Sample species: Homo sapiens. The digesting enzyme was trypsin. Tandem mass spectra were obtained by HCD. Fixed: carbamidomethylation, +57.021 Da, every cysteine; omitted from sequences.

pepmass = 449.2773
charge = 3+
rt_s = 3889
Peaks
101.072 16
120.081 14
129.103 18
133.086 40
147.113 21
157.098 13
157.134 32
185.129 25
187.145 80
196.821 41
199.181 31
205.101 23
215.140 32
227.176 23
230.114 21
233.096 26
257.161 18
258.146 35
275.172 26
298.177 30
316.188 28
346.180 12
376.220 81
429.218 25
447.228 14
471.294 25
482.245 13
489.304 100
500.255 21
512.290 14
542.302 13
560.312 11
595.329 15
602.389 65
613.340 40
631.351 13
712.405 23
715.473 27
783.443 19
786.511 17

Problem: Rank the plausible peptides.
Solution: TLTMIALILTQK - high

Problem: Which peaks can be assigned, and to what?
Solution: 101.07 imm. Q, 129.10 y1-18, 147.11 y1, 157.13 int. IA-28, 185.13 int. IA, 187.15 a2, 199.18 int. LI-28, 205.10 int. TM-28, 215.14 b2, 227.18 int. LI, 230.11 int. TQ, 233.10 int. TM, 257.16 y2-18, 258.15 y2-17, 275.17 y2, 298.18 b3-18, 316.19 b3, 346.18 int. LTM, 376.22 y3, 429.22 b4-18, 447.23 b4, 471.29 y4-18, 489.30 y4, 542.30 b5-18, 560.31 b5, 602.39 y5, 613.34 b6-18, 631.35 b6, 715.47 y6, 786.51 y7

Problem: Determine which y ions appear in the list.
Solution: y1, y2, y3, y4, y5, y6 and y7.